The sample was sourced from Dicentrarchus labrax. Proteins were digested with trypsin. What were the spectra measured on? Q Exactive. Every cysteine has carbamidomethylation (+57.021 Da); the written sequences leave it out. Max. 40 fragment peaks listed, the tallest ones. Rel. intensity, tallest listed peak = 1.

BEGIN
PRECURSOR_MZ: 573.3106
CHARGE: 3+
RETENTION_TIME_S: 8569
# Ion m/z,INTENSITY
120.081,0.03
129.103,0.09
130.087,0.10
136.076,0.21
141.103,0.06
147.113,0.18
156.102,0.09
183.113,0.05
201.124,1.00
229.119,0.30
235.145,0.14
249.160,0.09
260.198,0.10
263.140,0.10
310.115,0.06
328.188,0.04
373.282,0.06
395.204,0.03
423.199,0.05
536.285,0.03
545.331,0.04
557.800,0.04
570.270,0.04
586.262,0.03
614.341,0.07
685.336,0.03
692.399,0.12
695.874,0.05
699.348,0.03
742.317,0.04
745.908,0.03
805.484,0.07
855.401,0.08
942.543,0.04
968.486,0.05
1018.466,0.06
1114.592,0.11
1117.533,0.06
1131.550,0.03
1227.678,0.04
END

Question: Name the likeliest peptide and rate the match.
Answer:
1. DIVYIGDHIFGDILK (confident)

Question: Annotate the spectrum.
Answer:
201.124 a2
229.119 b2
136.076 immonium Y
147.113 y1
235.145 int(VY-CO)
692.399 y6
1114.592 y10
130.087 y1-NH3
260.198 y2
263.140 int(VY)
129.103 y1-H2O
614.341 y11++
805.484 y7
310.115 int(GDH)
373.282 y3
423.199 int(IGDH)
695.874 y12++
942.543 y8
328.188 b3
557.800 y10++
545.331 y5
1227.678 y11
120.081 immonium F